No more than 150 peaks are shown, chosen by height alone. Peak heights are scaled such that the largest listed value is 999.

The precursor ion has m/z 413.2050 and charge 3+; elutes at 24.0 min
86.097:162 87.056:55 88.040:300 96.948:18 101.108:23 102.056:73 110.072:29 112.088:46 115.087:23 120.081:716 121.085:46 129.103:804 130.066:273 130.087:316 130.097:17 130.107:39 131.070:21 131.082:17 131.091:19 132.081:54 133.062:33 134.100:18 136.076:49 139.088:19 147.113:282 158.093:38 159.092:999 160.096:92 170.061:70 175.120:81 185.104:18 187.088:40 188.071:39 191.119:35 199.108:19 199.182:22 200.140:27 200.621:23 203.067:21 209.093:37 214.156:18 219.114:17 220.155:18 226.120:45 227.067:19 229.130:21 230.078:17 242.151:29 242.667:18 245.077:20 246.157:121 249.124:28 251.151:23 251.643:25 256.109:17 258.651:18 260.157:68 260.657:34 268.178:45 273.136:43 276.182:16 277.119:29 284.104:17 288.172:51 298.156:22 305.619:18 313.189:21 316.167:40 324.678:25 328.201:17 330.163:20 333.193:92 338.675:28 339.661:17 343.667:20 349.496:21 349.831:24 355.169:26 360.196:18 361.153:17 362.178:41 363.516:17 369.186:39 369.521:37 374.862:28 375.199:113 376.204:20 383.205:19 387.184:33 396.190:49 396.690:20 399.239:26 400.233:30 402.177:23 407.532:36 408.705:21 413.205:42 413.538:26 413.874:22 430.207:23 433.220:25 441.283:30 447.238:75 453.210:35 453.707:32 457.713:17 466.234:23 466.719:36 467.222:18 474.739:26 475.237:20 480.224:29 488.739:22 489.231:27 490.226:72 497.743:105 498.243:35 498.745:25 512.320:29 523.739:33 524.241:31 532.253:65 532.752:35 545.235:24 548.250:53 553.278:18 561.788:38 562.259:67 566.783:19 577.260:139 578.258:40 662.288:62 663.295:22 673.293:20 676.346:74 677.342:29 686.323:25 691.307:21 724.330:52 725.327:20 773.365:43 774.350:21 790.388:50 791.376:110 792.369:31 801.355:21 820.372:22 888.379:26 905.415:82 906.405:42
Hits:
1. DKRFEDNWK | confident
Backbone bonds with an ion: 8 of 8 | Protein: Nitrite oxidoreductase subunit A (narG, Q1PZD8) | Location: 751-759 | Precursor neutral mass: 1236.593 Da
Labelled peaks:
N immonium 87.056
a1+ 88.040
K immonium 101.108
E immonium 102.056
R-NH3 immonium 112.088
F immonium 120.081
F immonium isotope 121.085
y1-H2O+ 129.103
y1-NH3+ 130.087
y1+ 147.113
W immonium 159.092
W immonium isotope 160.096
b3++ 200.621
b2-H2O+ 226.120
internal-ED-H2O 227.067
internal-DN 230.078
internal-ED 245.077
internal-FE-CO 249.124
internal-FE 277.119
y2-NH3+ 316.167
b5-NH3++ 330.163
y2+ 333.193
b5++ 338.675
y8+++ 374.862
b3-NH3+ 383.205
b6-H2O++ 387.184
b6++ 396.190
b6++ isotope 396.690
b3+ 400.233
precursor-NH3+++ 407.532
precursor+++ 413.205
precursor+++ isotope 413.538
precursor+++ 2nd isotope 413.874
y3-NH3+ 430.207
internal-RFE 433.220
y3+ 447.238
b7++ 453.210
y7-H2O++ 488.739
y7-NH3++ 489.231
y7++ 497.743
y7++ isotope 498.243
y7++ 2nd isotope 498.745
y4-NH3+ 545.235
internal-RFED 548.250
y8-NH3++ 553.278
y8++ 561.788
y4+ 562.259
y5-H2O+ 673.293
b5+ 676.346
y5+ 691.307
b6-H2O+ 773.365
b6-NH3+ 774.350
b6+ 791.376
y6-H2O+ 820.372
b7-NH3+ 888.379
b7+ 905.415

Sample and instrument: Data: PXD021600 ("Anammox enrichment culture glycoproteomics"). The study covers Candidatus Kuenenia stuttgartensis and Candidatus Brocadia sapporoensis. Sample conditions: material: enrichment culture biomass. Protein cleavage by trypsin. Fragmentation by HCD; spectra measured on Q Exactive.